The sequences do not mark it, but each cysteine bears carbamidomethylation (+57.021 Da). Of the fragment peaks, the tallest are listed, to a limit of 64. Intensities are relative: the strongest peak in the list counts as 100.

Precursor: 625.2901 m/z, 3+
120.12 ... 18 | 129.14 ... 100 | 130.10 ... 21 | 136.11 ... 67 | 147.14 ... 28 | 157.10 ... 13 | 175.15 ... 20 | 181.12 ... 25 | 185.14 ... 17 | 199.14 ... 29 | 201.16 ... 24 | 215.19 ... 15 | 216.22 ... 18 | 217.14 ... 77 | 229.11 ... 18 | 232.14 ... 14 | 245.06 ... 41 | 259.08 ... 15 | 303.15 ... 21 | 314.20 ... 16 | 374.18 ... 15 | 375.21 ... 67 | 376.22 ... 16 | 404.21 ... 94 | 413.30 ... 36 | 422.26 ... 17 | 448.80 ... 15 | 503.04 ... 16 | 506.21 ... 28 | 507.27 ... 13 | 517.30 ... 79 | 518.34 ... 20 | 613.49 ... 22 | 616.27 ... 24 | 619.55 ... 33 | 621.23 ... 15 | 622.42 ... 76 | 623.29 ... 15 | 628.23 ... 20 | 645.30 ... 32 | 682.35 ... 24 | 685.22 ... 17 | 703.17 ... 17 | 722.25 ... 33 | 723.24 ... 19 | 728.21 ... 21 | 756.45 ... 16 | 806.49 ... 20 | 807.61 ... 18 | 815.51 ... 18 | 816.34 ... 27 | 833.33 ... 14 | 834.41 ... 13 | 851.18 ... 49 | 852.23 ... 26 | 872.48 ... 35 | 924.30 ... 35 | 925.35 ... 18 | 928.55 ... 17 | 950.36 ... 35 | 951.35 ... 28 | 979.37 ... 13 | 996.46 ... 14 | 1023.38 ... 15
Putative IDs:
* DEEEKPPVVETDMPMK [0.99]
Mass error: -0.0 ppm
Intensity explained: 47%
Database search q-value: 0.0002
From protein: Integrator complex subunit 4 (IntS4, Q9W3E1)
Location: 819-834
Residues the ladder does not order: D1-E2, P14-M15
Matched peaks: 129.14 y1-H2O, 217.14 a2, 622.42 y11++, 375.21 y3, 851.18 y7, 245.06 b2, 413.30 b7++, 950.36 y8, 924.30 b8, 722.25 y6, 619.55 prec-H2O+++, 147.14 y1, 506.21 y4, 852.23 y7 iso1, 728.21 b6, 723.24 y6 iso1, 925.35 b8 iso1, 815.51 y14++, 685.22 b12++, 503.04 b4, 376.22 y3 iso1, 374.18 b3, 621.23 y5, 1023.38 b9, 833.33 y7-H2O

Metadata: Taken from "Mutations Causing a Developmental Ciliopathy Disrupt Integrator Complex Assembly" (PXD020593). The study covers Drosophila melanogaster and Homo sapiens. Recorded for this sample: strain: S2. Protein cleavage by trypsin. For these measurements the instrument was Orbitrap Fusion. Low-resolution MS/MS; allow 0.5 m/z on fragment masses.